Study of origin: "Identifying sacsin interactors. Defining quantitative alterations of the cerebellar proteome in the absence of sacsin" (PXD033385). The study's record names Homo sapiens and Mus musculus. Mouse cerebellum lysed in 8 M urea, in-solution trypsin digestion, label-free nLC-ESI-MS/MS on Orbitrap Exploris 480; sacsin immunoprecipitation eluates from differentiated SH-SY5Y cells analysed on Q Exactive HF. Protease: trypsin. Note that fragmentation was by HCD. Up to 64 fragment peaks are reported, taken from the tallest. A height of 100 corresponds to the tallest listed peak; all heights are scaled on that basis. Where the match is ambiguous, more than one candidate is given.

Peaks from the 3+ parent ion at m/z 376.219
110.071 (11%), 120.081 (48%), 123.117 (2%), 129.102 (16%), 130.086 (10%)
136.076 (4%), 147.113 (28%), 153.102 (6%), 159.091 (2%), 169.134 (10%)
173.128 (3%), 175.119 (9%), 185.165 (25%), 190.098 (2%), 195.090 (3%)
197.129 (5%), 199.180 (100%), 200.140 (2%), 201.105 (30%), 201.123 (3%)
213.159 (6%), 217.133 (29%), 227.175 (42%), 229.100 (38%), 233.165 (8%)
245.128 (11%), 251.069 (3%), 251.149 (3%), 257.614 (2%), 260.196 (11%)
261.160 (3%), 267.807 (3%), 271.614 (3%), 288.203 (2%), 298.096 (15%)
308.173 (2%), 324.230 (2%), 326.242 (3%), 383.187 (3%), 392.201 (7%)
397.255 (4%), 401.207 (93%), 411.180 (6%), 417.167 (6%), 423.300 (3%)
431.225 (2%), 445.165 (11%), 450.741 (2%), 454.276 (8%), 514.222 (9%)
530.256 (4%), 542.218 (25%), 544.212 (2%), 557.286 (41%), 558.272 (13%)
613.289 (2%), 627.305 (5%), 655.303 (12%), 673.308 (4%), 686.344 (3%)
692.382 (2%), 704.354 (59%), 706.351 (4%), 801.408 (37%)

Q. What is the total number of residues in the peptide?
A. Residues: 10.

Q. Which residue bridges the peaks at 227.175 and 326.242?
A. A residue mass of 99.068, that of valine (V), matches the observed gap of 99.067.

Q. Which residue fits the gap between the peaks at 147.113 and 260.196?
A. The observed gap, 113.083, agrees with the residue mass of leucine or isoleucine (L/I), 113.084.

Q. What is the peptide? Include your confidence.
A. LIVPFCGHIK
Confidence in the match: 0.99
Other possibilities: none close

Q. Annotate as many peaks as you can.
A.
199.180	a_2
401.207	y_7²⁺
704.354	y_6
120.081	imm F
227.175	b_2
557.286	y_5
801.408	y_7
217.133	internal PF-CO
147.113	y_1
542.218	internal PFCGH
185.165	internal IV-CO
129.102	y_1-H2O
298.096	internal CGH
655.303	internal PFCGHI
445.165	internal FCGH
110.071	imm H
260.196	y_2
245.128	internal PF
130.086	y_1-NH3
169.134	internal VP-CO
454.276	y_4
411.180	internal CGHI
213.159	internal IV
197.129	internal VP
397.255	y_3
326.242	b_3
267.807	y_7³⁺
251.149	internal HI
423.300	b_4
308.173	internal GHI
450.741	y_8²⁺